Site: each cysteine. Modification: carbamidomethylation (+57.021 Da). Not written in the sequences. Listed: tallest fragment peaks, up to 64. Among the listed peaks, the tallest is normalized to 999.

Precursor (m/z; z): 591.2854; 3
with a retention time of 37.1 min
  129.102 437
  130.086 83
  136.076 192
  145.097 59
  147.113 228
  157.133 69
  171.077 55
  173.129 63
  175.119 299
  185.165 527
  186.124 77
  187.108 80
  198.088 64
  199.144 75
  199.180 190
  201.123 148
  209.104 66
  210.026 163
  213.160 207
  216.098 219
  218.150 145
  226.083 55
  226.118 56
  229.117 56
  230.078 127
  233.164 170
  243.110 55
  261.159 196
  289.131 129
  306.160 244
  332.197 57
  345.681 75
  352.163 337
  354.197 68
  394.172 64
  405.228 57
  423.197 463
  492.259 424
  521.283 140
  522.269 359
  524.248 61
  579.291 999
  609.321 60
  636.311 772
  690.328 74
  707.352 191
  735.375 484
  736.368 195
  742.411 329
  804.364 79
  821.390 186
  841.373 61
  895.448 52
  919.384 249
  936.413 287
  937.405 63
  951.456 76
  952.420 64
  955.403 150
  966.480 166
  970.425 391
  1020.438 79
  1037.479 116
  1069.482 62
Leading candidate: DVHAVNVTDNQSSVMR 99%
Modified residues: none
Error: +1.4 ppm
Explained intensity: 57%
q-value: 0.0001
Neutral mass: 1770.834 Da
Stretches of unproven order: D1-H3
Identified fragments: 173.129 -> int(VT-CO) | 175.119 -> y(1) | 187.108 -> a(2) | 198.088 -> int(QS-H2O) | 201.123 -> int(VT) | 209.104 -> int(HA) | 216.098 -> int(QS) | 230.078 -> int(DN) | 243.110 -> int(NQ) | 289.131 -> y(2)-NH3 | 306.160 -> y(2) | 352.163 -> b(3) | 405.228 -> y(3) | 423.197 -> b(4) | 492.259 -> y(4) | 522.269 -> b(5) | 524.248 -> b(10)-H2O^2 | 579.291 -> y(5) | 636.311 -> b(6) | 690.328 -> y(6)-NH3 | 707.352 -> y(6) | 735.375 -> b(7) | 804.364 -> y(7)-NH3 | 821.390 -> y(7) | 919.384 -> y(8)-NH3 | 936.413 -> y(8) | 951.456 -> b(9) | 1020.438 -> y(9)-NH3 | 1037.479 -> y(9)

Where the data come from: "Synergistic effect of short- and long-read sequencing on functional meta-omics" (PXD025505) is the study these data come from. The study compares short-read, long-read and hybrid metagenomic assemblies for gene and protein prediction. For one human fecal sample from a healthy volunteer, metatranscriptomic and metaproteomic data were used to check the metagenome-based protein predictions. The single metaproteomic run is searched against the predicted protein databases. Recorded for this sample: organism: human gut metagenome; material: feces; clinical group: healthy; extract: protein fraction from sequential DNA/RNA/protein extraction, in-gel tryptic digest. The sample was digested using trypsin. Tandem mass spectra were obtained on Q Exactive HF.